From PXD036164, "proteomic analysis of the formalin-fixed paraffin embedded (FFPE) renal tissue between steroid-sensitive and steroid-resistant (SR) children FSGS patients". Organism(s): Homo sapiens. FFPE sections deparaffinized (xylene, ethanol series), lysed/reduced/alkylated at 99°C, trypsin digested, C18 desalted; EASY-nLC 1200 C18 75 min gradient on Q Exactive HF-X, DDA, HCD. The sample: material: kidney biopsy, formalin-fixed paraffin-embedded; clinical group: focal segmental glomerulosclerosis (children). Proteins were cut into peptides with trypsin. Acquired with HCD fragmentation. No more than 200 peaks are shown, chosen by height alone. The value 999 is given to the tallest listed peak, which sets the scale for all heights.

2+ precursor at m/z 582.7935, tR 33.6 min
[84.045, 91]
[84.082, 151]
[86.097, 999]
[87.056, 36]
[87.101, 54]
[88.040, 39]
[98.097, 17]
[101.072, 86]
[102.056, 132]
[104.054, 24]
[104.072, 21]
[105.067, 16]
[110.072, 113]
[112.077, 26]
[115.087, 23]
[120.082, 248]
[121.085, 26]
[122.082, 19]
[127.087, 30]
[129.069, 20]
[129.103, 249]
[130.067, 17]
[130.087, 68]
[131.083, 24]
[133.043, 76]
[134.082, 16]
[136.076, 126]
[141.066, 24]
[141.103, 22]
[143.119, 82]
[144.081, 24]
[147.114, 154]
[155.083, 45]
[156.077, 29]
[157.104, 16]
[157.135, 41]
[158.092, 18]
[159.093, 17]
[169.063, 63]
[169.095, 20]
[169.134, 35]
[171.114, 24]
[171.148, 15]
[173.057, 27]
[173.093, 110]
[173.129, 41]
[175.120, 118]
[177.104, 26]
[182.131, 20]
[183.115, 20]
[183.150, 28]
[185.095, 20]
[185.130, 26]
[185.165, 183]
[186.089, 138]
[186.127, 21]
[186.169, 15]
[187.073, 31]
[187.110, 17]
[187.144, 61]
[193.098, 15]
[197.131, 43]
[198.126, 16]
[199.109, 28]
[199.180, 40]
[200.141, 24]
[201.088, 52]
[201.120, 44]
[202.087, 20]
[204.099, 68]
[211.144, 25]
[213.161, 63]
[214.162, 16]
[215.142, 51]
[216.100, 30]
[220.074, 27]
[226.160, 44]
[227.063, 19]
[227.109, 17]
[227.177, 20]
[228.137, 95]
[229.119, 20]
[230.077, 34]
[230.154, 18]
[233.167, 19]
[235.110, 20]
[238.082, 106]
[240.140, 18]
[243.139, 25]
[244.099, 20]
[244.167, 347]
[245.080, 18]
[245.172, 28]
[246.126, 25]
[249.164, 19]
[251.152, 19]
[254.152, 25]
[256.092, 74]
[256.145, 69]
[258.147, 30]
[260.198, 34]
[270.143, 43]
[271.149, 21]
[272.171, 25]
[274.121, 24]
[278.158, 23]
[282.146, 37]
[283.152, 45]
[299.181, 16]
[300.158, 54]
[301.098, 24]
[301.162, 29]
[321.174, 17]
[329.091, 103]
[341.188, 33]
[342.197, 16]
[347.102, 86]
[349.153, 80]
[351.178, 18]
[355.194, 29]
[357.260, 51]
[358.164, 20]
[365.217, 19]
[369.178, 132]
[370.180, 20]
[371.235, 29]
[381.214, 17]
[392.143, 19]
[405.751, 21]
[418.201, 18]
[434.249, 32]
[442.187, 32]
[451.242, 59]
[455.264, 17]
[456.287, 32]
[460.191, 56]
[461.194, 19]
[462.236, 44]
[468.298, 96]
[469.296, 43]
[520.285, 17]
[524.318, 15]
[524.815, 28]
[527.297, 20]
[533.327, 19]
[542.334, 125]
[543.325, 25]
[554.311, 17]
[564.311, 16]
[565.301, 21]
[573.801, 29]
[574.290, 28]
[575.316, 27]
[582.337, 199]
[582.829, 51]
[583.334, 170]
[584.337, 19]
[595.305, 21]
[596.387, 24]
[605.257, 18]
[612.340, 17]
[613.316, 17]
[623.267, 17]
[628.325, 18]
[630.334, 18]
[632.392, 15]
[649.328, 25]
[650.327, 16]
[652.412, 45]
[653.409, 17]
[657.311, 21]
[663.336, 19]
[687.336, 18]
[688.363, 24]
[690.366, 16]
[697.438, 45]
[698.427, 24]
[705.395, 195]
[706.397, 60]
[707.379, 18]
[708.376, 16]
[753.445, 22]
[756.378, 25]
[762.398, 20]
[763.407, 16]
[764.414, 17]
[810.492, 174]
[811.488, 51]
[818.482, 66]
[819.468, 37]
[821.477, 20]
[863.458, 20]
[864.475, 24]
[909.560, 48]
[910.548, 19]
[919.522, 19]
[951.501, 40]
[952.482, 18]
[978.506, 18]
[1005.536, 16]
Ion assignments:
m/z 84.045: Imm-Q-NH3
m/z 84.082: Imm-K-NH3
m/z 86.097: Imm-L/I
m/z 87.101: Imm-L/I 13C
m/z 101.072: Imm-Q
m/z 129.103: y1-H2O
m/z 130.087: y1-NH3
m/z 133.043: Imm-C(cam)
m/z 136.076: Imm-Y
m/z 147.114: y1
m/z 169.063: b2-H2O
m/z 187.073: b2
m/z 244.167: y2
m/z 245.172: y2 13C
m/z 329.091: b3-H2O
m/z 347.102: b3
m/z 349.153: YGQ internal
m/z 460.191: b4
m/z 461.194: b4 13C
m/z 462.236: LYGQ internal
m/z 542.334: y5
m/z 688.363: y6-NH3
m/z 705.395: y6
m/z 706.397: y6 13C
m/z 818.482: y7
m/z 978.506: y8
Best candidate: [+27.9949]-ASC[+57.0215]LYGQLPK
Confidence in the match: 85%
Mods: formylation on the N-terminus and carbamidomethylation on C3
Monoisotopic mass: 1163.5645 Da
Matched intensity: 35%
Organism: Homo sapiens
Precursor neutral mass: 1163.572 Da